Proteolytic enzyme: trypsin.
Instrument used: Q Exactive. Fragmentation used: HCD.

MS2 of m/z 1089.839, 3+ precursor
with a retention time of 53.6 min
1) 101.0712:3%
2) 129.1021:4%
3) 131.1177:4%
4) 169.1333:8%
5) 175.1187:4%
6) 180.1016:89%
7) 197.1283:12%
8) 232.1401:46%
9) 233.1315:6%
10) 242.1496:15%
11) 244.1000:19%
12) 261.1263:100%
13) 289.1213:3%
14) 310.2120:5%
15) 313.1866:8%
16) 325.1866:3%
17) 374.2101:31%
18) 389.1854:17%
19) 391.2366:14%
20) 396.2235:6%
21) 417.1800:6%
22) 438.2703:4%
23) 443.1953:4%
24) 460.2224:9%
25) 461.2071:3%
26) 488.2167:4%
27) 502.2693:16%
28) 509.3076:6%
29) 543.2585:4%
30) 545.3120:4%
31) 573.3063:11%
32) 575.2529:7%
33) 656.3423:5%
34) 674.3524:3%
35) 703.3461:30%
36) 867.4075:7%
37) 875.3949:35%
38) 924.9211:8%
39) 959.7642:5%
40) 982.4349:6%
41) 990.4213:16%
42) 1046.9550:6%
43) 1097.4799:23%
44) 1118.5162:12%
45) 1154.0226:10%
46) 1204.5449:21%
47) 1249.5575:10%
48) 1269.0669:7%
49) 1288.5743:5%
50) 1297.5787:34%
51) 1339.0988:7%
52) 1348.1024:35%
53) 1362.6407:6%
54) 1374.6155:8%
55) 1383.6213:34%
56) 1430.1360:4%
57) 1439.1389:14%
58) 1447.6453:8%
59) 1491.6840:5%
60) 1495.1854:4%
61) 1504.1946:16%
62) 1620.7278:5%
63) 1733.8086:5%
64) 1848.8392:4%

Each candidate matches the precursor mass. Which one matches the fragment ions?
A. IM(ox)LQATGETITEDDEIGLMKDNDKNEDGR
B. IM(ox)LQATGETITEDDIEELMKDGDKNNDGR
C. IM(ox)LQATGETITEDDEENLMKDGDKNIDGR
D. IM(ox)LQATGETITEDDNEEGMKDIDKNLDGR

B. b and y ions with a match: 23 for A, 32 for B, 22 for C and 22 for D.

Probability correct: 0.99
Interpreted peaks: imm. Q at 101.0712, y(1) at 175.1187, b(2)-CH4SO at 197.1283, y(2) at 232.1401, a(2) at 233.1315, internal LQ at 242.1496, b(2) at 261.1263, b(3)-CH4SO at 310.2120, internal LQA at 313.1866, b(3) at 374.2101, internal M(ox)LQ at 389.1854, b(4)-CH4SO at 438.2703, y(4)-H2O at 443.1953, internal M(ox)LQA at 460.2224, y(4) at 461.2071, b(4) at 502.2693, b(5)-CH4SO at 509.3076, a(5) at 545.3120, b(5) at 573.3063, y(5) at 575.2529, b(6)-H2O at 656.3423, b(6) at 674.3524, y(6) at 703.3461, y(15)++ at 867.4075, y(8) at 875.3949, y(16)++ at 924.9211, y(17)++ at 982.4349, y(9) at 990.4213, y(18)++ at 1046.9550, y(19)++ at 1097.4799, y(10) at 1118.5162, y(20)++ at 1154.0226, y(21)++ at 1204.5449, y(11) at 1249.5575, y(22)++ at 1269.0669, y(23)-H2O++ at 1288.5743, y(23)++ at 1297.5787, y(24)-H2O++ at 1339.0988, y(24)++ at 1348.1024, y(12) at 1362.6407, y(25)-H2O++ at 1374.6155, y(25)++ at 1383.6213, y(26)-NH3++ at 1439.1389, y(26)++ at 1447.6453, y(13) at 1491.6840, y(27)-H2O++ at 1495.1854, y(27)++ at 1504.1946, y(14) at 1620.7278, y(15) at 1733.8086, y(16) at 1848.8392